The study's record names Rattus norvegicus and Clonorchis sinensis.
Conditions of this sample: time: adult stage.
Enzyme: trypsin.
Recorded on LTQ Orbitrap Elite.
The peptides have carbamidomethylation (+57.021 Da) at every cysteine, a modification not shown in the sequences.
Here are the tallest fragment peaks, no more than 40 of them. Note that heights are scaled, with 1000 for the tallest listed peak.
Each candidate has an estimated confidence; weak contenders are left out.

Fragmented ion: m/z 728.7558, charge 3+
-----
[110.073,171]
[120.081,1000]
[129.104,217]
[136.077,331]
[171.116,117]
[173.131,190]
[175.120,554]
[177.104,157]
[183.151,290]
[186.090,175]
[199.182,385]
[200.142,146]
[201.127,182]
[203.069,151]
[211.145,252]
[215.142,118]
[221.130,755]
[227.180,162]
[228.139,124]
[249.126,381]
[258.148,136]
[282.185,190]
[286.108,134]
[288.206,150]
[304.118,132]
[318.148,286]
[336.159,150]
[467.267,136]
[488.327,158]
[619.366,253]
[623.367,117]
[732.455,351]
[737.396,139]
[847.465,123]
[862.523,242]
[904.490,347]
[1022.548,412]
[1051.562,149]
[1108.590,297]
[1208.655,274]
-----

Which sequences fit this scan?
* ILPLAGQGVNLGFGDLMSLIR: 99%

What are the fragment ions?
120.081: F immonium | 175.120: y1 | 199.182: a2 | 732.455: y6 | 904.490: y8 | 1108.590: y10 | 183.151: int. LP-CO | 619.366: y5 | 211.145: int. LP | 282.185: int. PLA | 173.131: int. SL-CO | 201.127: int. SL | 186.090: int. GQ | 227.180: b2 | 488.327: y4 | 288.206: y2 | 1051.562: y9 | 200.142: int. NL-CO | 737.396: y14-H2O 2+ | 467.267: int. PLAGQ | 228.139: int. NL | 847.465: y7 | 171.116: int. LG

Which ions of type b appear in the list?
b2.